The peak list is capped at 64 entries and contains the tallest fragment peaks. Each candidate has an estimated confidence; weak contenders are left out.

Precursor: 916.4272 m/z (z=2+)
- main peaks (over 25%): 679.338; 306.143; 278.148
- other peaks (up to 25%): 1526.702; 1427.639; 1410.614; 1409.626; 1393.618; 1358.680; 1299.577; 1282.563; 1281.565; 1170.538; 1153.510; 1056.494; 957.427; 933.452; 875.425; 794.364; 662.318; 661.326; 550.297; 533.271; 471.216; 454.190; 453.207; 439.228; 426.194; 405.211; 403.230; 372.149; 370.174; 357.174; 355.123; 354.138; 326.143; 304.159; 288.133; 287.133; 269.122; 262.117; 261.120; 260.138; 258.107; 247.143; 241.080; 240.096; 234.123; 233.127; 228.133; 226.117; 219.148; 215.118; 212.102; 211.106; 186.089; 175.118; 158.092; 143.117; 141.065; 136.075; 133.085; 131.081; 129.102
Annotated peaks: 175.118 is y1; 304.159 is y2; 403.230 is y3; 550.297 is y4; 679.338 is y5; 794.364 is y6; 957.427 is y7; 1056.494 is y8; 1170.538 is y9; 1299.577 is y10; 1427.639 is y11; 1526.702 is y12; 306.143 is b2; 405.211 is b3; 533.271 is b4; 875.425 is b7; 1153.510 is b9; 1282.563 is b10; 158.092 is y1-NH3; 287.133 is y2-NH3; 661.326 is y5-H2O; 1281.565 is y10-H2O; 1409.626 is y11-H2O; 1410.614 is y11-NH3; 288.133 is b2-H2O; 131.081 is a1; 278.148 is a2; 219.148 is internal-FV-CO; 228.133 is internal-VQ; 240.096 is internal-QE-H2O; 247.143 is internal-FV; 258.107 is internal-QE; 354.138 is internal-QEN-H2O; 357.174 is internal-VQE; 372.149 is internal-QEN; 471.216 is internal-VQEN; 136.075 is imm Y
Plausible peptides:
- [Carbamidomethyl]-TFVQENVYDEFVER, probability 70%
Measured neutral mass: 1830.840 Da

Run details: Proteins were digested with trypsin. Acquired with HCD fragmentation.